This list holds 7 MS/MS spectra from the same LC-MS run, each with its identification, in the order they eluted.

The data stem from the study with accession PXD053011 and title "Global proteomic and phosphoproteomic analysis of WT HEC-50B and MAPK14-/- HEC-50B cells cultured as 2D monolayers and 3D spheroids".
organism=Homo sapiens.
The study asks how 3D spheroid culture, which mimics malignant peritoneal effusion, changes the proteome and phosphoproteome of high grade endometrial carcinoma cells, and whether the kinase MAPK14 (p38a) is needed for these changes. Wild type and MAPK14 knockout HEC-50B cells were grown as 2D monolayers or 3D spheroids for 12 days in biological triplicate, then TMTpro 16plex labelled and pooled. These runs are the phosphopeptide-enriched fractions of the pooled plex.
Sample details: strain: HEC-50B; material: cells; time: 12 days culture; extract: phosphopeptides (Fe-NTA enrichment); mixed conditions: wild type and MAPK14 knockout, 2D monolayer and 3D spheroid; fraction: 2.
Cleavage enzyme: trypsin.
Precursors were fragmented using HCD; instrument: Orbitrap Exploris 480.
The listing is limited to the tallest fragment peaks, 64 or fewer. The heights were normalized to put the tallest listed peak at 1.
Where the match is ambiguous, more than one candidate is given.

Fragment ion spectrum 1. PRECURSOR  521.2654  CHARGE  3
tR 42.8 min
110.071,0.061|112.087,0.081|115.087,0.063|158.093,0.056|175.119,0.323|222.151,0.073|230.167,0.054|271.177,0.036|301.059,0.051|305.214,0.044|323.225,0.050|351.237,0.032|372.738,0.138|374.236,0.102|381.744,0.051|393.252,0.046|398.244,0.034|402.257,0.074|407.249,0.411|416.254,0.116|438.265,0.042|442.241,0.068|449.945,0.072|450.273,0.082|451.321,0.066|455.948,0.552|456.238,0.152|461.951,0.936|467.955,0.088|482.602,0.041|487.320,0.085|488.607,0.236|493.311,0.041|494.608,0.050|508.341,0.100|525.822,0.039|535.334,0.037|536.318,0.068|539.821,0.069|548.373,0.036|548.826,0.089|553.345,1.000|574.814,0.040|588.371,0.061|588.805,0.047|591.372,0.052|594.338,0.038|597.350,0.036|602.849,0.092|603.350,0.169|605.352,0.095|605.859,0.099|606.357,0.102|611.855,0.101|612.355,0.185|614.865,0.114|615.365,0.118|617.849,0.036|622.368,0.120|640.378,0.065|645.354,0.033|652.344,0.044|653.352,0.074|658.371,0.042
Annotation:
y1 175.119
y5 553.345
y1-NH3 158.093
y2-NH3 271.177
y5-NH3 536.318
y6-H3PO4 622.368
b2-H3PO4 487.320
b3-H3PO4 588.371
b4-H3PO4^2+ 372.738
b5-H3PO4^2+ 456.238
b8-H3PO4^2+ 588.805
b9-H3PO4^2+ 645.354
precursor-H3PO4^3+ 488.607
immonium R-NH3 112.087
intact tag 305.214
Shortlist:
  (+304.21)-S(+79.97)LTRS(+79.97)PPAIR (prob. 90%)
  (+304.21)-SLT(+79.97)RS(+79.97)PPAIR (prob. 5%)
The peaks do not settle the modification site.

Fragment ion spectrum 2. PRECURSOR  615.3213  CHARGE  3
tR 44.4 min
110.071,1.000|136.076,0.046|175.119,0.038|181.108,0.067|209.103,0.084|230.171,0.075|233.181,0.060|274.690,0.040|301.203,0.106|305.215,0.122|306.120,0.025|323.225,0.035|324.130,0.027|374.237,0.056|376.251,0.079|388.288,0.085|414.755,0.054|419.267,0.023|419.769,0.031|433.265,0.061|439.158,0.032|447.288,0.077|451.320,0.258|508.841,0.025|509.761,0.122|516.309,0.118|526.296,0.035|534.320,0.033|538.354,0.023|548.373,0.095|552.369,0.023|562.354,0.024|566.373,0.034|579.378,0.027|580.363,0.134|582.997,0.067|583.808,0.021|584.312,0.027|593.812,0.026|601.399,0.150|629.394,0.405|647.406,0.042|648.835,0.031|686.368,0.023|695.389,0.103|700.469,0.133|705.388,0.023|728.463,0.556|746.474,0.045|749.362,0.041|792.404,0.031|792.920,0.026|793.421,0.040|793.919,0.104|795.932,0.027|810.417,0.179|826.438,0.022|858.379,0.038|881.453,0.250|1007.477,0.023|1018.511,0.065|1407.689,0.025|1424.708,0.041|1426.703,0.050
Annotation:
y1 451.320
y2 580.363
y3 695.389
y4 810.417
y5 881.453
y6 1018.511
y6^2+ 509.761
b1 376.251
b2 447.288
b5 826.438
y2-H2O 562.354
y4-H2O 792.404
b3-H3PO4 516.309
b4-H3PO4 629.394
b5-H3PO4 728.463
b6-H3PO4^2+ 433.265
b8-H3PO4^2+ 526.296
b9-H3PO4^2+ 583.808
internal HA-CO 181.108
internal HA 209.103
internal HAD 324.130
internal HADD 439.158
immonium H 110.071
intact tag 305.215
b9-H3PO4^2+ M+1 584.312
Shortlist:
  (+304.21)-AAS(+79.97)LVHADDEK(+304.21) (prob. 99%)

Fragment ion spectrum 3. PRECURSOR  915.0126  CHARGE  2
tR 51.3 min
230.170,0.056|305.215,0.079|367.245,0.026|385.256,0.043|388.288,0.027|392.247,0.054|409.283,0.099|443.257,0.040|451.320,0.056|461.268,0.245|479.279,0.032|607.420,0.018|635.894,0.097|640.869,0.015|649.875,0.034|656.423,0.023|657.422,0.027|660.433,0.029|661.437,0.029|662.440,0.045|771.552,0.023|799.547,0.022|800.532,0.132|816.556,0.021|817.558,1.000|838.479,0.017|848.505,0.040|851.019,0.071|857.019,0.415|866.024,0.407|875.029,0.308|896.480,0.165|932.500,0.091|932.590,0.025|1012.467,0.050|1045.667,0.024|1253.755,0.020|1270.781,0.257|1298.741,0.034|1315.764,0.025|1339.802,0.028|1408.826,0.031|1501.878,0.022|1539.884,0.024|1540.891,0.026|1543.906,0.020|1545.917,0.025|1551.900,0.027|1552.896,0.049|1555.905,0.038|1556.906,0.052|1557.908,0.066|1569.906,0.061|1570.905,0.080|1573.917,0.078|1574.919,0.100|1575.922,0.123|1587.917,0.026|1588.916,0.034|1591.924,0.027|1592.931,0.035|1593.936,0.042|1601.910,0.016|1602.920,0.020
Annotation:
y1 451.320
y2 607.420
y4 817.558
y5 932.590
y6 1045.667
y8 1270.781
y8^2+ 635.894
b1 392.247
b6 1012.467
y4-H2O 799.547
y4-NH3 800.532
y8-NH3 1253.755
y9-H3PO4 1339.802
b2-H3PO4 461.268
b9-H3PO4^2+ 640.869
precursor-H3PO4^2+ 866.024
internal PLR 367.245
intact tag 305.215
Shortlist:
  (+304.21)-SS(+79.97)PQLDPLRK(+304.21) (prob. 99%)

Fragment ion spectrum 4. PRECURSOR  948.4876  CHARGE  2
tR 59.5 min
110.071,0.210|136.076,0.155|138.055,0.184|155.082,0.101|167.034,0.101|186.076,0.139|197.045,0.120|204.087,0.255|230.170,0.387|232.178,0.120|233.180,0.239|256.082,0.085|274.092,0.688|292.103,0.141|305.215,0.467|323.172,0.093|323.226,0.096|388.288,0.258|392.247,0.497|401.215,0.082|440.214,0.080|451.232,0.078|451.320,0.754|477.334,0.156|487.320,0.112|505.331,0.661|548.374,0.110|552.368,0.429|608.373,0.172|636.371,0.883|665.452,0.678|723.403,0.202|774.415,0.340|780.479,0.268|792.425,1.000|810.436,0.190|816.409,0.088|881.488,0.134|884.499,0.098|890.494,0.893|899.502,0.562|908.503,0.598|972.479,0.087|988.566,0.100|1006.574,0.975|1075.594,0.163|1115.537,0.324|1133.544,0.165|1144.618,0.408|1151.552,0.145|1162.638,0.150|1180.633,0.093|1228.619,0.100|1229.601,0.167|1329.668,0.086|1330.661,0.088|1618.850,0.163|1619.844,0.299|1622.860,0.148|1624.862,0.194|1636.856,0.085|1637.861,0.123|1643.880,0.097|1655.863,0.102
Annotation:
y1 451.320
y2 552.368
y3 665.452
y4 780.479
y6 1006.574
b1 392.247
b2 505.331
b3 636.371
b4 723.403
y6-H2O 988.566
y7-H3PO4 1075.594
y8-H3PO4 1162.638
b2-H2O 487.320
b5-H3PO4 792.425
b8-H3PO4 1133.544
a2 477.334
a3 608.373
precursor-H3PO4^2+ 899.502
intact tag 305.215
Shortlist:
  (+304.21)-SLMSS(+79.97)PEDLTK(+304.21) (prob. 99%)

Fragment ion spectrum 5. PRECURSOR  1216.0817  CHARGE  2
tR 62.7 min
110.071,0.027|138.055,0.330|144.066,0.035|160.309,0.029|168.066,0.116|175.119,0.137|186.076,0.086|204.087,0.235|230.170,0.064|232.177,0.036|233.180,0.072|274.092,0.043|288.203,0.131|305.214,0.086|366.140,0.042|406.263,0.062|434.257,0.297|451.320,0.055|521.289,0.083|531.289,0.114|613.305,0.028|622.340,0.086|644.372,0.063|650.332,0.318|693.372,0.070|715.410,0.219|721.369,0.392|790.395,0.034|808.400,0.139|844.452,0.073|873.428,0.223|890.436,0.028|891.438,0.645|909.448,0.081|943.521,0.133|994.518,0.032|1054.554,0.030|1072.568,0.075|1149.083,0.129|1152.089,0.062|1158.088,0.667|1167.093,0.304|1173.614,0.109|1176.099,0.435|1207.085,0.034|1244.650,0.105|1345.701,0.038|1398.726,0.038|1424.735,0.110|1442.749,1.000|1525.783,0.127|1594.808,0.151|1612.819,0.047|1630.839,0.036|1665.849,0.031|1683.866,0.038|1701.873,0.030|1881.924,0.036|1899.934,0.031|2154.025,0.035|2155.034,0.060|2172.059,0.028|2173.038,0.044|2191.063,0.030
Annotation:
y1 175.119
y2 288.203
y5 531.289
y6 644.372
y7 715.410
y8 844.452
y9 943.521
y10 1072.568
y11 1173.614
y12 1244.650
y13 1345.701
y14 1442.749
b1 434.257
b2 521.289
b3 650.332
b4 721.369
b5 808.400
y10-H2O 1054.554
y14-H2O 1424.735
y15-H3PO4 1525.783
y16-H3PO4 1612.819
y17-H3PO4 1683.866
y19-H3PO4 1899.934
b5-H2O 790.395
b6-H3PO4 891.438
a1 406.263
a3 622.340
a4 693.372
precursor-H3PO4^2+ 1167.093
precursor-H2O^2+ 1207.085
intact tag 305.214
Shortlist:
  (+304.21)-ESEAST(+79.97)PTATEVEALGGELR (prob. 98%)

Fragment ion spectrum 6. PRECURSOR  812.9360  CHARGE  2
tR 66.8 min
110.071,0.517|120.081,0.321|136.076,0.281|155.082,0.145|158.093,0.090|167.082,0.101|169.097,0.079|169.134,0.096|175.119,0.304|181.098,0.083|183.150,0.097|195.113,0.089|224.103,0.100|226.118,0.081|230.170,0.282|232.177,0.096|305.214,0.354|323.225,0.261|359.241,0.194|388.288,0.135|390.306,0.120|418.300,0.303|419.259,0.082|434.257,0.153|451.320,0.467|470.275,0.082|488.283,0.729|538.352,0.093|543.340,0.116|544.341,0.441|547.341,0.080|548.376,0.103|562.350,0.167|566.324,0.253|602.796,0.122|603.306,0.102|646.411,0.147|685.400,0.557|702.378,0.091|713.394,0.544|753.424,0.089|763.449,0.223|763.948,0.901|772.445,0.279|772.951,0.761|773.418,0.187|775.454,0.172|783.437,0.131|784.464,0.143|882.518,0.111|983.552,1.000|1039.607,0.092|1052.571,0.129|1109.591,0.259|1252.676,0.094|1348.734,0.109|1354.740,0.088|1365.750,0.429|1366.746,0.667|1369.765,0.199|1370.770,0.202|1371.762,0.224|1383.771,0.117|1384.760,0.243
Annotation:
y1 175.119
y3 359.241
y4 488.283
y5 603.306
y6 702.378
y7 773.418
y9 983.552
b1 418.300
y1-NH3 158.093
y4-H2O 470.275
y10-H3PO4 1052.571
y11-H3PO4 1109.591
b3-H3PO4 544.341
b8-H3PO4 1039.607
a1 390.306
precursor-H3PO4^2+ 763.948
intact tag 305.214
Shortlist:
  (+304.21)-LGS(+79.97)PLAVDEALR (prob. 99%)

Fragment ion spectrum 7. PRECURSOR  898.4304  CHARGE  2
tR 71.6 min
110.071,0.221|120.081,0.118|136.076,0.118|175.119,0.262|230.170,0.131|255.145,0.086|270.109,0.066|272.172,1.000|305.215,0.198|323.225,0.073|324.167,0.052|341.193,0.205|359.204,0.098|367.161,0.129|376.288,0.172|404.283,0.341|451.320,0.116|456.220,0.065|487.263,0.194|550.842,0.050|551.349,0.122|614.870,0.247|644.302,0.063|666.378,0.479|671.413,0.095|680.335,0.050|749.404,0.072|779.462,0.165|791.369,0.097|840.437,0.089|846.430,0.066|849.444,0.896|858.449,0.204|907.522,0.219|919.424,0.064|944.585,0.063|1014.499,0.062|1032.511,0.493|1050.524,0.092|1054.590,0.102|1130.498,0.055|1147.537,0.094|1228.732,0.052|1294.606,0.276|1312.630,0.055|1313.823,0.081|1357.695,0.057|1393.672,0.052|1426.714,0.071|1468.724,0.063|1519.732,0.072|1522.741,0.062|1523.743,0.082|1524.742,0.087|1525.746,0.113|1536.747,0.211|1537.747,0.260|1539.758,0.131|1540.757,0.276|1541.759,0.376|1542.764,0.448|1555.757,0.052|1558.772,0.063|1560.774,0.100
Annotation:
y1 175.119
y2 272.172
y9 1130.498
b1 404.283
b2 551.349
b3 666.378
b4 779.462
b5 907.522
b6 1054.590
b9 1357.695
y2-NH3 255.145
y3-H3PO4 341.193
y4-H3PO4 456.220
y6-H3PO4 644.302
y7-H3PO4 791.369
y8-H3PO4 919.424
y9-H3PO4 1032.511
y10-H3PO4 1147.537
y11-H3PO4 1294.606
b10-H3PO4 1426.714
a1 376.288
precursor-H3PO4^2+ 849.444
immonium F 120.081
intact tag 305.215
Shortlist:
  (+304.21)-VFDLQFSTDS(+79.97)PR (prob. 99%)